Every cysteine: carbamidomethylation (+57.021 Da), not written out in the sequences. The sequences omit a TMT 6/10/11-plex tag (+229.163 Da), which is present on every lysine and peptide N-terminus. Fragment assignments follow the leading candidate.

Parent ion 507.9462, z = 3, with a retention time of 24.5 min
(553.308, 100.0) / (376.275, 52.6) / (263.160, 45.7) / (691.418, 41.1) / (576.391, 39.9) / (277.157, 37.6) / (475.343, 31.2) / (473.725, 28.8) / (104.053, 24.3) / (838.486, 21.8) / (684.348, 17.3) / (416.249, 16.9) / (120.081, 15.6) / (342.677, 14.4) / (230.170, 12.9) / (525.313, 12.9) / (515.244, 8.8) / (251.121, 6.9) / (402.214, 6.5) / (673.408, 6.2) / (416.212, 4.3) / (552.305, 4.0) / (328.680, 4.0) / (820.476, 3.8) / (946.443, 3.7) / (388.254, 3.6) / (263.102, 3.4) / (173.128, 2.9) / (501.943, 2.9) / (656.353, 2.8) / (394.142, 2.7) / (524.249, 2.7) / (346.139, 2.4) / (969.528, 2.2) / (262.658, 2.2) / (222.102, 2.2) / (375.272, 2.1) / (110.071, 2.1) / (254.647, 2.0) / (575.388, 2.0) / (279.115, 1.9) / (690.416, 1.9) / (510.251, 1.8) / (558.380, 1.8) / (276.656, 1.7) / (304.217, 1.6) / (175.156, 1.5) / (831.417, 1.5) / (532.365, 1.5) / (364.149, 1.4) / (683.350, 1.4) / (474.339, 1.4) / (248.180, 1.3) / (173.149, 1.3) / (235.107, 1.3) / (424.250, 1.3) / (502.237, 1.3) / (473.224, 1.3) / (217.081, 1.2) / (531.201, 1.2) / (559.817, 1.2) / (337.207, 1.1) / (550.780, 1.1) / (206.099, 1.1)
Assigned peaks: immonium M (104.053); immonium H (110.071); immonium F (120.081); int(DT) (217.081); cleaved tag (230.170); int(FD-28) (235.107); int(MF-28) (251.121); int(FD) (263.102); b2^2 (277.157); int(MF) (279.115); y4-18^2 (337.207); b3^2 (342.677); int(FDT-18) (346.139); int(FDT) (364.149); y1 (376.275); a1 (388.254); int(MFD) (394.142); b4^2 (416.212); b1 (416.249); b5^2 (473.725); y2 (475.343); parent-18^3 (501.943); b6-18^2 (515.244); b6^2 (524.249); a2 (525.313); int(HMFD) (531.201); b2 (553.308); y3-18 (558.380); y3 (576.391); a3 (656.353); y4-18 (673.408); b3 (684.348); y4 (691.418); y5-18 (820.476); b4 (831.417); y5 (838.486); b5 (946.443); y6 (969.528)
Suggested sequence: WHMFDTVK, 0.99
Elemental formula: C66[13C]8H110N14[15N]2O16S
Theoretical neutral mass: 1520.8216 Da
Error: -3.1 ppm
Backbone bonds with an ion: 7 of 7
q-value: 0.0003
Protein: Succinate dehydrogenase [ubiquinone] flavoprotein subunit, mitochondrial (CTHT_0057970, G0SCP6)
Organism: Chaetomium thermophilum
Order not fixed by the main ion series: none

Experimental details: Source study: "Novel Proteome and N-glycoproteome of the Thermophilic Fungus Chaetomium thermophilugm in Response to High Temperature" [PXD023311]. The sample was sourced from Thermochaetoides thermophila. Sample conditions: strain: CGMCC 3.17990; material: mycelium; medium: CCM medium; time: 3 days growth; temperature: 30, 50 and 55 °C mixed in one TMT set; fraction: 18. The sample was digested using trypsin. How were the spectra acquired? On Q Exactive Plus, using HCD.